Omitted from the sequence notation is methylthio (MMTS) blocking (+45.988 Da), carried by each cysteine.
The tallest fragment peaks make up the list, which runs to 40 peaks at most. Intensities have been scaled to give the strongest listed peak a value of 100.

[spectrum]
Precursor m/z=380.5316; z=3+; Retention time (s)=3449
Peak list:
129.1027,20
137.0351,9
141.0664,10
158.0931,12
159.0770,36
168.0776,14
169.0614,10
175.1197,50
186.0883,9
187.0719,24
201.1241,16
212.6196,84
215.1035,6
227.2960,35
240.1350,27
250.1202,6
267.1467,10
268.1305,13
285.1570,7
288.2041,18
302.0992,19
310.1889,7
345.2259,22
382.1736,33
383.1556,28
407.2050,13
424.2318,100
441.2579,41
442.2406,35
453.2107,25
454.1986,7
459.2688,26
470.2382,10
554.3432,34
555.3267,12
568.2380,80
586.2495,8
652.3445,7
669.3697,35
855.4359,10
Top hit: no confident match

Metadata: The origin of the sample is Arabidopsis thaliana. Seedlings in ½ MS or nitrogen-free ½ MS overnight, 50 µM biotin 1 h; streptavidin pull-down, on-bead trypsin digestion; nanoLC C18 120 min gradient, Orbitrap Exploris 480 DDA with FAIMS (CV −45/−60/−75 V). Sample details: strain: Col-0; material: seedlings, 7-day-old; extract: streptavidin pull-down of biotinylated proteins, on-bead trypsin digest. Proteolysis was carried out with trypsin. Fragmentation was carried out by HCD, with Orbitrap Exploris 480 as the instrument.